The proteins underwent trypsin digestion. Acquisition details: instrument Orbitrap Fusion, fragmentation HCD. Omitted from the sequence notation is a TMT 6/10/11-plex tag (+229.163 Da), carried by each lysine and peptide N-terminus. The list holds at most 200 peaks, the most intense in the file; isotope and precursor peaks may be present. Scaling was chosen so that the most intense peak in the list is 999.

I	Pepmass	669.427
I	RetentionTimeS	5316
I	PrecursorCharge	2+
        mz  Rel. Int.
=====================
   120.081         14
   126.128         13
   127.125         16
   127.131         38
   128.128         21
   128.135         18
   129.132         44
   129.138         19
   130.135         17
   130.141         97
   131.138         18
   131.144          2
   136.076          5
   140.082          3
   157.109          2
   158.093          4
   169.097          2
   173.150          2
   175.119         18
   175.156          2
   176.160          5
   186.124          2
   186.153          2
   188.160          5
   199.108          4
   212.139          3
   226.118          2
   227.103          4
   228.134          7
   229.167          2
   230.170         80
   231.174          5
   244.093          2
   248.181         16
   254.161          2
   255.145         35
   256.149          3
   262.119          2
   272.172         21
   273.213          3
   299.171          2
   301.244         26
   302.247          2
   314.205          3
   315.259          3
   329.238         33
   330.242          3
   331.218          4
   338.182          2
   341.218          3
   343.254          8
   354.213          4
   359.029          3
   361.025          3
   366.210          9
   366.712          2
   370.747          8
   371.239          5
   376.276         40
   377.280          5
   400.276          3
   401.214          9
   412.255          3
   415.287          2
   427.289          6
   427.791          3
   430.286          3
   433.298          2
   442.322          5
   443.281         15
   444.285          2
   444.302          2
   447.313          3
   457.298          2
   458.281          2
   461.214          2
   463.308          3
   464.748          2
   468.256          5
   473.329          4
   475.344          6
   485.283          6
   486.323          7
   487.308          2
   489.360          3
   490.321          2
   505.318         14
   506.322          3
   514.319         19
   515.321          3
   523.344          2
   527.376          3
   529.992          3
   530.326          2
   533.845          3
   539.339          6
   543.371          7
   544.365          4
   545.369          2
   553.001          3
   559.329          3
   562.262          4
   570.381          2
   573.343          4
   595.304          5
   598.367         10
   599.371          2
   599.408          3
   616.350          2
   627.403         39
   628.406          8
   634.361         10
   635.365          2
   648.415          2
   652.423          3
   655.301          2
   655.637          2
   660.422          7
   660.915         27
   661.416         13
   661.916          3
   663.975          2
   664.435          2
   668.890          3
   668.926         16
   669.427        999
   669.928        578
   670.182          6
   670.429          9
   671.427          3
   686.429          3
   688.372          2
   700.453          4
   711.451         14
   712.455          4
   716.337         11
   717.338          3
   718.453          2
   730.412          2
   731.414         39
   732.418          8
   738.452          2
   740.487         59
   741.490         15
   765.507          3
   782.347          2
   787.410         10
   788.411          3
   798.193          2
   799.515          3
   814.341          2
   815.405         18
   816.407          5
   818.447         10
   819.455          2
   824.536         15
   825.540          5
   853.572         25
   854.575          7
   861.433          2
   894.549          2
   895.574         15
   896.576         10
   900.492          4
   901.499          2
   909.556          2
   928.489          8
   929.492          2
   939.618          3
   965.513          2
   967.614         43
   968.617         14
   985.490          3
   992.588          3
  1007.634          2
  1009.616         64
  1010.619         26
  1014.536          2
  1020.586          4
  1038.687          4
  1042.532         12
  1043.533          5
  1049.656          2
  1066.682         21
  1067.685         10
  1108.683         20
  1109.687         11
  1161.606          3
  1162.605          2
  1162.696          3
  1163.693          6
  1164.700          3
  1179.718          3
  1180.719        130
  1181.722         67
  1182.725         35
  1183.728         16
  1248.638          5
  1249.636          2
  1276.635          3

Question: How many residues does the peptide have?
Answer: Peptide length = 10 residues.

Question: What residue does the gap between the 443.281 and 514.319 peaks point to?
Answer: The spacing comes out at 71.038. That corresponds to alanine (A), residue mass 71.037.

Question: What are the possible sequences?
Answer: VNALLINVPR, firm

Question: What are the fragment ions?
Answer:
  669.427 prec++
  669.928 prec++ isotope
  130.141 reporter ion
  230.170 intact tag
  1009.616 y(9)+
  740.487 b(5)+
  129.132 reporter ion
  967.614 b(7)+
  627.403 b(4)+
  127.131 reporter ion
  255.145 y(2)-NH3+
  329.238 b(1)+
  660.915 prec-NH3++
  1010.619 y(9)+ isotope
  301.244 a(1)+
  853.572 b(6)+
  272.172 y(2)+
  1066.682 b(8)+
  128.128 reporter ion
  129.138 reporter ion
  514.319 b(3)+
  175.119 y(1)+
  131.138 reporter ion
  128.135 reporter ion
  130.135 reporter ion
  127.125 reporter ion
  741.490 b(5)+ isotope
  824.536 y(7)+
  895.574 y(8)+
  443.281 b(2)+
  711.451 y(6)+
  968.617 b(7)+ isotope
  126.128 reporter ion
  661.416 prec-NH3++ isotope
  896.576 y(8)+ isotope
  598.367 y(5)+
  1067.685 b(8)+ isotope
  670.429 prec++ 2nd isotope
  628.406 b(4)+ isotope
  228.134 internal IN
  854.575 b(6)+ isotope
  486.323 a(3)+
  660.422 prec-H2O++
  485.283 y(4)+
  468.256 y(4)-NH3+
  371.239 y(3)+
  231.174 intact tag isotope
  825.540 y(7)+ isotope
  354.213 y(3)-NH3+
  158.093 y(1)-NH3+
  712.455 y(6)+ isotope
  1038.687 a(8)+
  341.218 internal LIN
  599.408 a(4)+
  939.618 a(7)+
  412.255 internal NALL
  256.149 y(2)-NH3+ isotope
  330.242 b(1)+ isotope
  992.588 y(9)-NH3+
  661.916 prec-NH3++ 2nd isotope
  515.321 b(3)+ isotope
  299.171 internal NAL
  302.247 a(1)+ isotope
  131.144 reporter ion
  157.109 y(1)-H2O+
  444.285 b(2)+ isotope
  599.371 y(5)+ isotope
  415.287 a(2)+
  254.161 y(2)-H2O+
  1049.656 b(8)-NH3+

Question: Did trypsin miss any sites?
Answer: There are none.

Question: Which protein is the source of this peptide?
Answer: Sex-regulated protein janus-B (ocn, Q9Y170), residues 25 to 34 (shared; other genes: 1).

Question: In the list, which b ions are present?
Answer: b1, b2, b3, b4, b5, b6, b7 and b8.